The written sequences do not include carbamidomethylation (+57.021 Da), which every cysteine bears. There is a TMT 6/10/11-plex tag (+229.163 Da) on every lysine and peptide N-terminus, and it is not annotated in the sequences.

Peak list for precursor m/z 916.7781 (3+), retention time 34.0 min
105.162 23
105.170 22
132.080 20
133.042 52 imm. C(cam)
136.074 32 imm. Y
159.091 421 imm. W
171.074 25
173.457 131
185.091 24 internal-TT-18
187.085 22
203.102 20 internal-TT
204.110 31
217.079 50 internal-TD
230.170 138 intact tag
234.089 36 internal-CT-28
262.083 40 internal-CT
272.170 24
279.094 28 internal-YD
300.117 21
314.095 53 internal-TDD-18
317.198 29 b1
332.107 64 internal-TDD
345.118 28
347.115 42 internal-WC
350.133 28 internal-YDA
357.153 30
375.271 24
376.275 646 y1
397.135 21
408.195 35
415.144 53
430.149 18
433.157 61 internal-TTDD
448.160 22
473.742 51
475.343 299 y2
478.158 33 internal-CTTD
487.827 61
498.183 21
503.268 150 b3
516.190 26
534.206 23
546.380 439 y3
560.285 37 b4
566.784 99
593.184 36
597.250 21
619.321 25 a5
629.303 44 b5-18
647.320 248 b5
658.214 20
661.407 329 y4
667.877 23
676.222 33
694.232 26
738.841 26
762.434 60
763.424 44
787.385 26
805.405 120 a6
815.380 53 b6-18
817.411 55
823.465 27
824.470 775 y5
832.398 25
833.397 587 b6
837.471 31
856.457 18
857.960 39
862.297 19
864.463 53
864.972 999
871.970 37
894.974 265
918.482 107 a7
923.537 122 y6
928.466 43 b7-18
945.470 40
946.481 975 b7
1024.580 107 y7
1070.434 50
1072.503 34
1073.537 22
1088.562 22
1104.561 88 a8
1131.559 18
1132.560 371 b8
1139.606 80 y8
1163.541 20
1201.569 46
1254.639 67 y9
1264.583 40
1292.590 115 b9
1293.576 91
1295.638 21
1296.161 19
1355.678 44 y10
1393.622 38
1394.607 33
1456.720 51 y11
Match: SADGSWLWCTTDDTVYDAVK
ID confidence: confident, 99%
PTMs: only the fixed ones
Elemental formula: C116[13C]8H184N26[15N]2O40S
Precursor error: -1.1 ppm
Matched intensity: 69%
Cleavages seen: 18 of 19
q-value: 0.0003
Precursor neutral mass: 2747.312 Da
Stretches of unproven order: A2-D3

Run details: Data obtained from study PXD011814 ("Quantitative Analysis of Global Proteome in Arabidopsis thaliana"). In terms of species, the sample is from Arabidopsis thaliana. Experimental condition: material: seedling. The enzyme used for digestion was trypsin. Precursors were fragmented using HCD; instrument: Q Exactive.